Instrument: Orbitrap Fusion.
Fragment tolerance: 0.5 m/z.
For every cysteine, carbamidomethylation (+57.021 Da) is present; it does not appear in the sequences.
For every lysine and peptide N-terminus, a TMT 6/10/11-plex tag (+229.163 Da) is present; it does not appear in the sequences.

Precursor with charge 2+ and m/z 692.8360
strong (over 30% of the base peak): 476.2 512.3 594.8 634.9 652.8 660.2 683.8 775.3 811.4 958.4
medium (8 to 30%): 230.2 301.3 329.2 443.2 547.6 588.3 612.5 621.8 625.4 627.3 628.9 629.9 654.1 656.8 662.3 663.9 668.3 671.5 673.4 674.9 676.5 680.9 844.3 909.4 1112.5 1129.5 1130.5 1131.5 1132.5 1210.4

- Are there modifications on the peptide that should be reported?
  Yes, the peptide bears phosphorylation on S3.

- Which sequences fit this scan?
  VNS[+79.9663]LGETAER
Confidence: 99%

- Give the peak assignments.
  [(476.2, "y4"), (662.3, "y6"), (775.3, "y7"), (329.2, "b1"), (443.2, "b2"), (909.4, "b6"), (1210.4, "b9"), (844.3, "y8-H3PO4"), (958.4, "y9-H3PO4"), (512.3, "b3-H3PO4"), (625.4, "b4-H3PO4"), (811.4, "b6-H3PO4"), (1112.5, "b9-H3PO4"), (301.3, "a1"), (683.8, "parent-H2O++")]

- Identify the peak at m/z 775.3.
  The peak at m/z 775.3 comes from y7, that is, the last 7 residues (LGETAER), charge 1+.

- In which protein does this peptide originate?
  Spectrin alpha chain, non-erythrocytic 1 (SPTAN1, Q13813), residues 1289 to 1298.